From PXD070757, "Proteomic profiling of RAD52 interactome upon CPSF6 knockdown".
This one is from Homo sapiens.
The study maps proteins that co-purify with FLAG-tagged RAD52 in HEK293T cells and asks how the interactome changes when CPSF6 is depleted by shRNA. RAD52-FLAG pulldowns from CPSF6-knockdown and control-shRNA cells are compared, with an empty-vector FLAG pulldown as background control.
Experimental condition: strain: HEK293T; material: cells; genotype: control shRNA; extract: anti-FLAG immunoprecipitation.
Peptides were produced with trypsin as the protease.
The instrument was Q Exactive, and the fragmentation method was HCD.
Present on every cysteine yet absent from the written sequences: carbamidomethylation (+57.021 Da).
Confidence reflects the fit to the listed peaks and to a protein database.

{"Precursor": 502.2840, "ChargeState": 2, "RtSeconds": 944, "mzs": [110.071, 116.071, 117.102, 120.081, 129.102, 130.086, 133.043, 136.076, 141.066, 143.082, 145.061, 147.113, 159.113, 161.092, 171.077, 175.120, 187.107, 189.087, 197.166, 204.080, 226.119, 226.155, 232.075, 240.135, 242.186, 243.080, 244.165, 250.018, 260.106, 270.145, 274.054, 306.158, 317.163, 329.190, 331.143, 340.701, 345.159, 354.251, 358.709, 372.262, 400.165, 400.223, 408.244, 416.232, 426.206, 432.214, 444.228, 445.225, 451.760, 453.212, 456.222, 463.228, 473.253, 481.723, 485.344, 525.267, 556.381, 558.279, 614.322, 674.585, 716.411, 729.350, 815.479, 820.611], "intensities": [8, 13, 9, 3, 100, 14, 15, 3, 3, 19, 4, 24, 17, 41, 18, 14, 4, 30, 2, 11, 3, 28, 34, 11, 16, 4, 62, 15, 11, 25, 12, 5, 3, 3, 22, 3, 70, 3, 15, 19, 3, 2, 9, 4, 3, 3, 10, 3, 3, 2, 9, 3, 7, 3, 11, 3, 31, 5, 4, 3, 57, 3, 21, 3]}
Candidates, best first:
1. TSVCALKPK: 99%
Modified residues: only the fixed ones
Explained intensity: 79%
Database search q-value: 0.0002
Protein match: Guanine nucleotide-binding protein subunit beta-like protein 1 (GNB1L, Q9BYB4)
Measured neutral mass: 1002.553 Da
Order taken from the database: none
Peak identities:
* 147.113 = y1
* 244.165 = y2
* 372.262 = y3
* 485.344 = y4
* 556.381 = y5
* 716.411 = y6
* 358.709 = y6++
* 815.479 = y7
* 408.244 = y7++
* 451.760 = y8++
* 189.087 = b2
* 129.102 = y1-H2O
* 130.086 = y1-NH3
* 226.155 = y2-H2O
* 354.251 = y3-H2O
* 171.077 = b2-H2O
* 270.145 = b3-H2O
* 161.092 = a2
* 159.113 = int. SV-CO
* 187.107 = int. SV
* 204.080 = int. CA-CO
* 232.075 = int. CA
* 242.186 = int. LK
* 260.106 = int. VC
* 331.143 = int. VCA
* 345.159 = int. CAL
* 444.228 = int. VCAL
* 473.253 = int. CALK
* 133.043 = imm. C(cam)